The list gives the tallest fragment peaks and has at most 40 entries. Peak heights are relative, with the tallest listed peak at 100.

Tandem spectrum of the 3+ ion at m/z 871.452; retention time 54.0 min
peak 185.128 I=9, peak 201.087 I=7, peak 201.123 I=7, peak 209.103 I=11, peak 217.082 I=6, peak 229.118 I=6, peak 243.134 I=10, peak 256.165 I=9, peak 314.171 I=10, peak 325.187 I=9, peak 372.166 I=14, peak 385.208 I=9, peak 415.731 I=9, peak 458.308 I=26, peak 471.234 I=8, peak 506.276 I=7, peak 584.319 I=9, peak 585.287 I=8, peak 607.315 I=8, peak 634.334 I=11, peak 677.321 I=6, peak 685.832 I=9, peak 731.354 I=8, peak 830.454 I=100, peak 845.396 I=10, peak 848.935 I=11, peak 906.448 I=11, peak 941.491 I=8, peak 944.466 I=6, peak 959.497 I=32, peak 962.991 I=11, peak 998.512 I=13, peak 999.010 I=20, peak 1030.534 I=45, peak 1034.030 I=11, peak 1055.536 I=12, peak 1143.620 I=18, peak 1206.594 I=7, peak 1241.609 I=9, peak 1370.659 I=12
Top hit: AALEAELDKNWEVLAEPVQTVMR
Chance of being right: 99%
Next best: none
Modified residues: none
Chemical formula: C115H186N30O37S
Intensity explained: 65%
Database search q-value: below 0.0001
Protein: Adenylosuccinate lyase (purB, B6EIL0)
Protein positions: 373-395
Order not fixed by the main ion series: A1-L3, A5-E6, L7-K9, P17-V18, T20-R23
What each peak is: 830.454: y7 | 1030.534: y9 | 959.497: y8 | 1143.620: y10 | 1055.536: b10 | 1370.659: b12 | 634.334: y5 | 314.171: int ALE | 243.134: int LE | 256.165: b3 | 185.128: int AL | 1241.609: b11 | 385.208: b4 | 325.187: int PVQ | 685.832: b12^2 | 415.731: y7^2 | 941.491: b9 | 585.287: b6 | 506.276: y4 | 201.087: int EA | 201.123: int TV | 229.118: int LD | 677.321: b12-NH3^2
Another precursor seems to contribute: AHYVLM[Oxidation]NVESEQAAIDELETAFRYNDAVLR, 4+, precursor 871.68. Ions: 209.103: b2 | 372.166: b3 | 458.308: y4 | 471.234: b4 | 584.319: b5 | 731.354: b6 | 845.396: b7 | 944.466: b8

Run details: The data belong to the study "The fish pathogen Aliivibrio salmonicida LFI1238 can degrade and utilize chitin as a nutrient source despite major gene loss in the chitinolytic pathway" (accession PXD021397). Source organism: Aliivibrio salmonicida LFI1238. Experimental condition: strain: LFI1238; medium: minimal medium with 1% beta-chitin as sole carbon source; time: mid-exponential phase. Peptides were generated by digestion with trypsin. Run on Q Exactive, fragmented with HCD.